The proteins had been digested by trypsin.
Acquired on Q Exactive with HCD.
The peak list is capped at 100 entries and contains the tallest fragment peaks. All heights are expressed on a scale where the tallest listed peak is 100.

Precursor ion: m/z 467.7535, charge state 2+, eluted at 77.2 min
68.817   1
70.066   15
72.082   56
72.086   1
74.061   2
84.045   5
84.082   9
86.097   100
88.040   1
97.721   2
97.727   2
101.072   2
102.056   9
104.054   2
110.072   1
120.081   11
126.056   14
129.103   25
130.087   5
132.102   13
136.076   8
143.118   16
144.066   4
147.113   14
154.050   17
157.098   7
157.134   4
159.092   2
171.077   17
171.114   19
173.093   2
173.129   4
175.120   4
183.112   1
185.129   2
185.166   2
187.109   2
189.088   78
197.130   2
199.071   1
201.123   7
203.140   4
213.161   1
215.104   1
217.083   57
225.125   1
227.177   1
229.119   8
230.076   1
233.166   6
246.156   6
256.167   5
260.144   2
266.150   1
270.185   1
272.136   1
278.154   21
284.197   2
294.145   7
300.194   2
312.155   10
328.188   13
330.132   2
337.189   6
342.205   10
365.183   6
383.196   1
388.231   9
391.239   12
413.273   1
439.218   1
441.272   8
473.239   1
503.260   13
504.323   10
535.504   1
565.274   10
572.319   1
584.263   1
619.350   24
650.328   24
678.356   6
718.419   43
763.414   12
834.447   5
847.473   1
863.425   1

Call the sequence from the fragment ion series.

With a charge of 2+, the precursor at m/z 467.7535 amounts to 933.492 Da as a neutral molecule.

y ions: C-terminus first, starting mass water plus a proton (19.018):
y1 147.113: +128.095 = K
y2 278.154: +131.041 = M
y3 391.239: +113.085 = L/I
y4 504.323: +113.084 = L/I
y5 619.350: +115.027 = D
y6 718.419: +99.069 = V
Intact peptide (MH+) less the final y ion: 216.08 = a gap consistent with D + T, or E + S

These steps get as far as [216.08 Da]VDLLMK, leaving the gaps open. Mass does not tell L from I, so L stands for either.

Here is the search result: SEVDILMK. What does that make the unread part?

Gap 216.08 -> SE (216.075)
Total: 933.484 Da calculated, 933.492 Da from the precursor.

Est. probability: 0.99
Assignments:
immonium V 72.082
immonium E-18 84.045
immonium K-17 84.082
immonium L/I 86.097
immonium D 88.040
immonium E 102.056
immonium M 104.054
y1-18 129.103
y1-17 130.087
y1 147.113
int VD-28 187.109
a2 189.088
b2-18 199.071
int EV-28 201.123
int VD 215.104
b2 217.083
int IL 227.177
int EV 229.119
y2-18 260.144
y2 278.154
int VDI 328.188
int DIL 342.205
y3 391.239
int VDIL 441.272
y4 504.323
y5 619.350
y6 718.419